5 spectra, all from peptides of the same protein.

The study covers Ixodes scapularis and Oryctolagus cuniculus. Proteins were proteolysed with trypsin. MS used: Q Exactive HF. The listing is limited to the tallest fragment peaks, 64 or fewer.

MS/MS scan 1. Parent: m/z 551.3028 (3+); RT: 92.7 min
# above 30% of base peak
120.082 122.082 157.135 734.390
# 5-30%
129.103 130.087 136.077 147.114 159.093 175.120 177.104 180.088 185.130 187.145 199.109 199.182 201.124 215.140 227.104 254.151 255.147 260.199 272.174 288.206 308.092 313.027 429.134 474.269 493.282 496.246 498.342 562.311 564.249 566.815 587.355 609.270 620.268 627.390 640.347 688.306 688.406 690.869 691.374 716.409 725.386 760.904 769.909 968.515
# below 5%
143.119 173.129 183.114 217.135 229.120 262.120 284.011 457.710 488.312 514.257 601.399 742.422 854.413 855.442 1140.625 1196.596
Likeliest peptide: LASTFFSRDELLPR (prob. 99%)
Peak assignments:
- 734.390: y12 2+
- 157.135: a2
- 120.082: F immonium
- 185.130: b2
- 175.120: y1
- 566.815: y9 2+
- 769.909: y13 2+
- 640.347: y10 2+
- 627.390: y5
- 272.174: y2
- 255.147: y2-NH3
- 498.342: y4
- 254.151: b3-H2O
- 725.386: y6-NH3
- 760.904: y13-H2O 2+
- 691.374: b12 2+ 13C
- 493.282: y8 2+
- 968.515: y8-NH3
- 690.869: b12 2+
- 742.422: y6

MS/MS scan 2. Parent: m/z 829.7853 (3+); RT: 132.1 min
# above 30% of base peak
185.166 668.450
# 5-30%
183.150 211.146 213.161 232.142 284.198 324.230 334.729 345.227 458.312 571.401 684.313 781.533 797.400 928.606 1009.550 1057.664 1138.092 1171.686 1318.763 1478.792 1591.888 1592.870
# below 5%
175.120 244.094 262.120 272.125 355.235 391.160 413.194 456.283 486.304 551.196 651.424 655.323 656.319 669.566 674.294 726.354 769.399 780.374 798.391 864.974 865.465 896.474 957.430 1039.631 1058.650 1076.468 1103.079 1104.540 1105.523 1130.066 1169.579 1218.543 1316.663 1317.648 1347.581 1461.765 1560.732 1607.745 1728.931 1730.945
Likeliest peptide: IVAAEFQHIC[Carbamidomethyl]FNEFLPLLLGR (prob. 99%)
Peak assignments:
- 668.450: y6
- 185.166: a2
- 213.161: b2
- 928.606: y8
- 781.533: y7
- 1478.792: y12
- 458.312: y4
- 1138.092: y19 2+
- 345.227: y3
- 284.198: b3
- 1171.686: y10
- 232.142: y2
- 1591.888: y13
- 1009.550: b9
- 211.146: internal LP
- 183.150: internal LP-CO
- 571.401: y5
- 334.729: y6 2+
- 324.230: internal LPL
- 1318.763: y11
- 391.160: internal FNE
- 1169.579: b10
- 896.474: b8
- 780.374: b13 2+
- 175.120: y1
- 1728.931: y14
- 272.125: internal AAE
- 244.094: internal NE
- 1461.765: y12-NH3
- 1039.631: y9-H2O
- 355.235: b4
- 864.974: y14 2+
- 1316.663: b11
- 262.120: internal FN
- 413.194: internal FQH
- 551.196: internal C[Carbamidomethyl]FNE
- 651.424: y6-NH3

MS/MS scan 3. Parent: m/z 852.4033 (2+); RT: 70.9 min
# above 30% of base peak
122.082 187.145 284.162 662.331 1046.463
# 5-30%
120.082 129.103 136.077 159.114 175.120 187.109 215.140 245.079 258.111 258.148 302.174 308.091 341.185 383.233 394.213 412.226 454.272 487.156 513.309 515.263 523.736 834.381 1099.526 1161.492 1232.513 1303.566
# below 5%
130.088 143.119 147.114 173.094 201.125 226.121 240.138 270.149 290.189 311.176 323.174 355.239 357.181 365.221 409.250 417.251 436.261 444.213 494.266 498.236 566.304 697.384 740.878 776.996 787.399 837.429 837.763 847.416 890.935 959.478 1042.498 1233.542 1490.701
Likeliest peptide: TISVAADPDGDFPNER (prob. 99%)
Peak assignments:
- 1046.463: y9
- 662.331: y5
- 187.145: a2
- 284.162: b3-H2O
- 834.381: y7
- 515.263: y4
- 215.140: b2
- 383.233: b4-H2O
- 1161.492: y10
- 187.109: internal SV
- 1303.566: y12
- 159.114: internal SV-CO
- 175.120: y1
- 302.174: b3
- 258.148: internal SVA
- 454.272: b5-H2O
- 258.111: internal AAD
- 523.736: y9 2+
- 120.082: F immonium
- 201.125: internal IS
- 357.181: internal VAAD
- 240.138: internal SVA-H2O
- 498.236: y4-NH3

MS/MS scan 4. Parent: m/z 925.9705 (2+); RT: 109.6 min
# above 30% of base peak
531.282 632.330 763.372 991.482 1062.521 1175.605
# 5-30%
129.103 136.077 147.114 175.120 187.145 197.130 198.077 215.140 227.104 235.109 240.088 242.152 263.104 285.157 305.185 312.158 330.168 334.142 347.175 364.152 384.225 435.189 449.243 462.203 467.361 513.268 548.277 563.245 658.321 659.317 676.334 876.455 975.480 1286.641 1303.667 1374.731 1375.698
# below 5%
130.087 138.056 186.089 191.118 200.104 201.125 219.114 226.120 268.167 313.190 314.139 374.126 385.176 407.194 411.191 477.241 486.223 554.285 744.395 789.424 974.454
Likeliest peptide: ITDFAQLADIMTPESAK (prob. 99%)
Peak assignments:
- 531.282: y5
- 1062.521: y10
- 991.482: y9
- 763.372: y7
- 632.330: y6
- 1175.605: y11
- 876.455: y8
- 305.185: y3
- 435.189: internal TDFA
- 330.168: b3
- 364.152: internal TDF
- 312.158: b3-H2O
- 676.334: b6
- 1286.641: y12-NH3
- 129.103: y1-H2O
- 1303.667: y12
- 235.109: internal DF-CO
- 263.104: internal DF
- 548.277: b5
- 449.243: a4
- 347.175: internal FAQ
- 658.321: b6-H2O
- 513.268: y5-H2O
- 215.140: b2
- 975.480: b9
- 334.142: internal DFA
- 227.104: internal PE
- 187.145: a2
- 462.203: internal DFAQ
- 197.130: b2-H2O
- 384.225: internal AQLA
- 242.152: internal QL
- 147.114: y1
- 191.118: internal FA-CO
- 314.139: internal PES
- 789.424: b7
- 385.176: internal PESA
- 477.241: b4
- 201.125: y2-NH3
- 130.087: y1-NH3
- 974.454: y9-NH3
- 200.104: internal AQ
- 313.190: internal AQL
- 219.114: internal FA

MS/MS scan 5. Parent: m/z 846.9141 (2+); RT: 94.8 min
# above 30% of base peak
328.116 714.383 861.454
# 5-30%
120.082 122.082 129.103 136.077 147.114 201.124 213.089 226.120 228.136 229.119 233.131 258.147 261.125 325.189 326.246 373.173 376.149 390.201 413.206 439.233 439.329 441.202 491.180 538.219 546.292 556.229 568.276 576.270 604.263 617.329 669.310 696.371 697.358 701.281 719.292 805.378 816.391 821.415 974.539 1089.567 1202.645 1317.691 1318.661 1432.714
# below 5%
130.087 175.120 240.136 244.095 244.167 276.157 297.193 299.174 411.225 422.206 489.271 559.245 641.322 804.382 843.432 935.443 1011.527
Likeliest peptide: YPDDIDLFPAGVNEK (prob. 99%)
Peak assignments:
- 714.383: y7
- 861.454: y8
- 328.116: internal PDD
- 1089.567: y10
- 136.077: Y immonium
- 390.201: y3
- 491.180: b4
- 556.229: internal PDDID
- 974.539: y9
- 576.270: a5
- 441.202: internal PDDI
- 546.292: y5
- 129.103: y1-H2O
- 719.292: b6
- 233.131: a2
- 213.089: internal PD
- 120.082: F immonium
- 697.358: y7-NH3
- 568.276: internal PAGVNE
- 147.114: y1
- 201.124: internal DI-CO
- 228.136: internal AGV
- 696.371: y7-H2O
- 325.189: internal PAGV
- 669.310: internal PDDIDL
- 1432.714: y13
- 229.119: internal DI
- 373.173: y3-NH3
- 258.147: y2-H2O
- 439.233: internal PAGVN
- 1202.645: y11
- 604.263: b5
- 261.125: b2
- 701.281: b6-H2O
- 617.329: y6
- 376.149: b3
- 1317.691: y12
- 226.120: internal PAG
- 244.095: internal NE
- 843.432: y8-H2O
- 489.271: y4
- 130.087: y1-NH3
- 276.157: y2

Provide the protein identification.
Peroxinectin, putative (IscW_ISCW007552, B7PUM7, Ixodes scapularis).

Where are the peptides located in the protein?
TISVAADPDGDFPNER (291-306), LASTFFSRDELLPR (426-439), IVAAEFQHICFNEFLPLLLGR (507-527), ITDFAQLADIMTPESAK (672-688), YPDDIDLFPAGVNEK (696-710).

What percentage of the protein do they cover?
Covered: 83 of 812 residues = 10%.